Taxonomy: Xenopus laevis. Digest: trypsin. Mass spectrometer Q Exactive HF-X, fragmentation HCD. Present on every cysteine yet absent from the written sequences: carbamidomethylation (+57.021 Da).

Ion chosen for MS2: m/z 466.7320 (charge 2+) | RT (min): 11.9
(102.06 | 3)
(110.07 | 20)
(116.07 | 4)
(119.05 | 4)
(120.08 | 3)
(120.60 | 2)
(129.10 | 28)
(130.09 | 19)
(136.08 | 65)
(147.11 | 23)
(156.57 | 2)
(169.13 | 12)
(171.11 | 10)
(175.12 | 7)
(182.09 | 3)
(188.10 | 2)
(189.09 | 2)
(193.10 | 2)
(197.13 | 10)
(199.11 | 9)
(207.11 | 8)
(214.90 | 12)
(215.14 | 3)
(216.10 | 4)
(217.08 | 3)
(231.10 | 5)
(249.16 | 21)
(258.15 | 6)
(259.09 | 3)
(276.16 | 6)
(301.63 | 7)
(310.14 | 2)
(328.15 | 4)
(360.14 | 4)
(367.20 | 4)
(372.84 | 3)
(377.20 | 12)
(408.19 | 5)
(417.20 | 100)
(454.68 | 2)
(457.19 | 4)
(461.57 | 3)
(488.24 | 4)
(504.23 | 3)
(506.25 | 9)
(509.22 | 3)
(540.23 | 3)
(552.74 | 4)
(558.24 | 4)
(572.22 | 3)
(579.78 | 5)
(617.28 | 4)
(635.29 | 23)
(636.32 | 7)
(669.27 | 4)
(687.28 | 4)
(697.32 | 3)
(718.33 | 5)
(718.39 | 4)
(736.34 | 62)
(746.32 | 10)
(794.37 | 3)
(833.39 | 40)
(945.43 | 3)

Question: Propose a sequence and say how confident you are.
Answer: VPTEETEK
Confidence: confident
Lower-ranked matches: none

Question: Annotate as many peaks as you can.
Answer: imm(E) 102.06; y1-H2O 129.10; y1-NH3 130.09; y1 147.11; a2 169.13; internal PT-CO 171.11; b2 197.13; internal PT 199.11; internal TE 231.10; y2-H2O 258.15; internal EE 259.09; y2 276.16; internal PTE-H2O 310.14; internal PTE 328.15; internal TEE 360.14; y3 377.20; y7-H2O^2 408.19; y7^2 417.20; internal PTEE 457.19; y4-H2O 488.24; y4 506.25; internal PTEET 558.24; y5-H2O 617.28; y5 635.29; internal PTEETE 687.28; y6-H2O 718.33; y6 736.34; y7 833.39

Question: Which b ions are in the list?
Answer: b2.